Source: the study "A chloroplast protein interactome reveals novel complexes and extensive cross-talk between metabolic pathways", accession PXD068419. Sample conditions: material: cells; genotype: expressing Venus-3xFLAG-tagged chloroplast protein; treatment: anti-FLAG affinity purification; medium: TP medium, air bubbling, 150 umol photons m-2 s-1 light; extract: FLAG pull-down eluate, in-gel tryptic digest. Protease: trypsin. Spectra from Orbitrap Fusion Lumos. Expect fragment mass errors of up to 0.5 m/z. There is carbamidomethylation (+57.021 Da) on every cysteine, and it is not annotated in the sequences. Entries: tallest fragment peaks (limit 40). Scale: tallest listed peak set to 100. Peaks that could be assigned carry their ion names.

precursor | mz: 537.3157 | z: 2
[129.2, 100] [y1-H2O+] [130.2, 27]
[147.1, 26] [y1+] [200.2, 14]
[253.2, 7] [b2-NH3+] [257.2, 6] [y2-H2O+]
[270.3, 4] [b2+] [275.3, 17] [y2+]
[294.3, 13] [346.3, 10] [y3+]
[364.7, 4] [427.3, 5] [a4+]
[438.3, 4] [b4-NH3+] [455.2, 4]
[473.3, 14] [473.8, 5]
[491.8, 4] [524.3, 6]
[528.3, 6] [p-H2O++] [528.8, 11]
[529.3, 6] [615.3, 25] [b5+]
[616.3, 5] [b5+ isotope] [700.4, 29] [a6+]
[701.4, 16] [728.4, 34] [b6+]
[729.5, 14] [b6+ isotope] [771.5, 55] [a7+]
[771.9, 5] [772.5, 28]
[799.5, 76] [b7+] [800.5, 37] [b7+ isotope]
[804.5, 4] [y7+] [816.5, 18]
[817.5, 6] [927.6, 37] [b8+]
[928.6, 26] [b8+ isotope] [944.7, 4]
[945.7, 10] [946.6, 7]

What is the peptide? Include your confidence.
- IRNACLAKK (firm)

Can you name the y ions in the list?
y1, y2, y3 and y7.